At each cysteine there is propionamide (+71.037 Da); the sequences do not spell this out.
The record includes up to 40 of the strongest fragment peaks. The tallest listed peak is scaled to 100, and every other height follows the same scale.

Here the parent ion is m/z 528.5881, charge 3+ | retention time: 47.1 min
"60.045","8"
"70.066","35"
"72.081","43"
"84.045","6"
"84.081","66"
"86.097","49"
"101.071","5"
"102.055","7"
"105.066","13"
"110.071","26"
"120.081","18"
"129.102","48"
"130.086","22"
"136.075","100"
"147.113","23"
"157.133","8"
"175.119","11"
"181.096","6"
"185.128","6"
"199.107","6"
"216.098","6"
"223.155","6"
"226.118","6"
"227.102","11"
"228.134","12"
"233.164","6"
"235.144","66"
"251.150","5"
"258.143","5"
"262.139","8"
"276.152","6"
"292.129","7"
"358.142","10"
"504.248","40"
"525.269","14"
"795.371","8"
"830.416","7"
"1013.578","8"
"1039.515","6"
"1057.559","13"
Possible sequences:
1. SQPELIEAHTCER, about even, 60%
2. another sequence or form, about even, 40%
Peak labels:
ion	m/z
a1	60.045
immonium P	70.066
immonium E-H2O	84.045
immonium L/I	86.097
immonium Q	101.071
immonium E	102.055
immonium H	110.071
y1	175.119
b2	216.098

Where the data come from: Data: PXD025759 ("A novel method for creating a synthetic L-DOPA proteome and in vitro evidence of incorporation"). Source species: Homo sapiens. enzyme=trypsin. Instrument used: Q Exactive.